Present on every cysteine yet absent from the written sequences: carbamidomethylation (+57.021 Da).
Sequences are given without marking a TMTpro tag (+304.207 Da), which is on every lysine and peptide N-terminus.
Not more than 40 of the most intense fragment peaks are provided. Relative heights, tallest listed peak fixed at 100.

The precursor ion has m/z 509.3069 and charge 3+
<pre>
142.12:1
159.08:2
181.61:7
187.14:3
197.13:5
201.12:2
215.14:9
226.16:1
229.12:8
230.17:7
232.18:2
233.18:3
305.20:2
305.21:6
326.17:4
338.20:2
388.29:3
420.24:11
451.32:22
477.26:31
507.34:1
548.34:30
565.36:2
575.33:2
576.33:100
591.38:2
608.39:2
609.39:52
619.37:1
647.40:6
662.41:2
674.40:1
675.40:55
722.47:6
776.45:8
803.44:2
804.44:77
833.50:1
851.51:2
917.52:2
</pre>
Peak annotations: 451.32: y1 | 226.16: y1++ | 609.39: y3 | 305.20: y3++ | 722.47: y4 | 851.51: y5 | 420.24: b1 | 477.26: b2 | 576.33: b3 | 675.40: b4 | 804.44: b5 | 917.52: b6 | 591.38: y3-H2O | 833.50: y5-H2O | 548.34: a3 | 647.40: a4 | 776.45: a5 | 159.08: internal TG | 187.14: internal IT-CO | 197.13: internal IT-H2O | 201.12: internal VE-CO | 215.14: internal IT | 229.12: internal VE | 305.21: cleaved tag
Call: DGVVEITGK
Match probability: 99%
Alternative assignments: none
Molecular formula: C55[13C]14H118N12[15N]4O21
Precursor error: -1.3 ppm
Share of listed intensity explained: 91%
Cleavages seen: 7 of 8
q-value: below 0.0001
From protein: Heat shock protein beta-1 (HSPB1, P04792)
Position in protein: 115-123
Organism: Homo sapiens
Residues whose order the peaks leave open: T7-G8

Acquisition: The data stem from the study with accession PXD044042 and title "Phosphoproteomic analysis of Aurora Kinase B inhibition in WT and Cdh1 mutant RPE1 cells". Sample organism: Homo sapiens. Conditions of this sample: strain: RPE1; material: cells; tmt mix: wild type and Cdh1 mutant, barasertib and untreated. The digestion used trypsin. The peptide ions were fragmented by HCD; the mass spectrometer was Orbitrap Eclipse.